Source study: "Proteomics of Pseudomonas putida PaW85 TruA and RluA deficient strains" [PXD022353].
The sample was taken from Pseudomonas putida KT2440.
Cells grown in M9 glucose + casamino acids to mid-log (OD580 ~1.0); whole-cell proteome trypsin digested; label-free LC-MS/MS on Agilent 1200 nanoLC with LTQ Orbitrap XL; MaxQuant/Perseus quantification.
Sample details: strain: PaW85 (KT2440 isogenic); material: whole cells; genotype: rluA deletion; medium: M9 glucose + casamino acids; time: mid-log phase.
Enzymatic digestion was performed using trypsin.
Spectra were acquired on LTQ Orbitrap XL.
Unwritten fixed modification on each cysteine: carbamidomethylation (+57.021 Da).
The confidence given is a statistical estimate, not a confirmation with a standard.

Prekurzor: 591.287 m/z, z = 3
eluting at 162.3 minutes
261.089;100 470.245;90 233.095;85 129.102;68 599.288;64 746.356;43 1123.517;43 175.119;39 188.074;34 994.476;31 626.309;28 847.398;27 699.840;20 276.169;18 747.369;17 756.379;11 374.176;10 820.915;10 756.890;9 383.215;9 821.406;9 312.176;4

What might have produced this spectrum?
MEIFKEFTFESAHR
Match probability: 0.99

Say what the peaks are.
- 175.119: y1
- 233.095: a2
- 261.089: b2
- 276.169: int(FK)
- 312.176: y2
- 374.176: b3
- 383.215: y3
- 470.245: y4
- 599.288: y5
- 626.309: y10++
- 699.840: y11++
- 746.356: y6
- 747.369: y12-H2O++
- 756.379: y12++
- 820.915: y13++
- 847.398: y7
- 994.476: y8
- 1123.517: y9

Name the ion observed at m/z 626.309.
It is y10++ at m/z 626.309: the last 10 residues (KEFTFESAHR), charge 2+.

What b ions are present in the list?
b2 and b3.

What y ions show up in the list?
y1, y2, y3, y4, y5, y6, y7, y8, y9, y10, y11, y12 and y13.

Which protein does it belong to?
6-carboxy-5,6,7,8-tetrahydropterin synthase (queD, Q88KE9), residues 1 to 14.